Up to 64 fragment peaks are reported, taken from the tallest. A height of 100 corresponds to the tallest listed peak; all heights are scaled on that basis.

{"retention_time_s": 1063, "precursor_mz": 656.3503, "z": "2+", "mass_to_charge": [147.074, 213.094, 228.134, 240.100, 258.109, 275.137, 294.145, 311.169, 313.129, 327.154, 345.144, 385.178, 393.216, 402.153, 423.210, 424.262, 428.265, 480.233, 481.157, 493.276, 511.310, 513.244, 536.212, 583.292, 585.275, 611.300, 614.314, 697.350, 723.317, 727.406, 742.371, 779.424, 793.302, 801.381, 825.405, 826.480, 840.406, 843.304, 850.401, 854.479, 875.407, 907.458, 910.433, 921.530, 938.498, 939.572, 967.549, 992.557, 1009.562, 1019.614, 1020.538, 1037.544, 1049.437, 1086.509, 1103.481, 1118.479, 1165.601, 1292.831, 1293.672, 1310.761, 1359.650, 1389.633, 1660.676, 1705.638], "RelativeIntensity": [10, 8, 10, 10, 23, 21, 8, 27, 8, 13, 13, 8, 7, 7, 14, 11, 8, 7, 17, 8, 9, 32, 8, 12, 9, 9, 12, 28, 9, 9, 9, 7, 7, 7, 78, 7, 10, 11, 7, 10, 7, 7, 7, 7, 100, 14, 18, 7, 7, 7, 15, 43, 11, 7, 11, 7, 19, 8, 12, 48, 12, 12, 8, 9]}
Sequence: NPVISGEQIVQQ
Confidence: 99%
Calculated mass: 1310.6830 Da
Mass error: +2.3 ppm
Explained intensity: 45%
Backbone bonds with an ion: 8 of 11
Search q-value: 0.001
Protein: Signal peptide peptidase-like 2A (SPPL2A, Q8TCT8)
Neutral mass: 1310.686 Da
Order not fixed by the main ion series: N1-V3, G6-E7
Peak assignments: 147.074 y1 | 228.134 internal VQ | 258.109 y2-17 | 275.137 y2 | 294.145 b3-17 | 311.169 b3 | 402.153 internal SGEQ | 424.262 b4 | 493.276 b5-18 | 697.350 b7 | 801.381 y7 | 825.405 b8 | 938.498 b9 | 1009.562 a10 | 1020.538 b10-17 | 1037.544 b10 | 1165.601 b11

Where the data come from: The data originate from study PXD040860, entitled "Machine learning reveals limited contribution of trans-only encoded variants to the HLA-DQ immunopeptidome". The sample derives from Homo sapiens. Sample conditions: run type: fraction series; strain: IHW09023; material: HLA-homozygous B lymphoblastoid cells; medium: RPMI with 15% fetal bovine serum and sodium pyruvate; extract: HLA-DQ-bound peptides (SPVL3 antibody affinity eluate); fraction: RP-HPLC fraction 19. No enzymatic digestion preceded the measurement of these peptides. The spectra were recorded on TripleTOF 5600.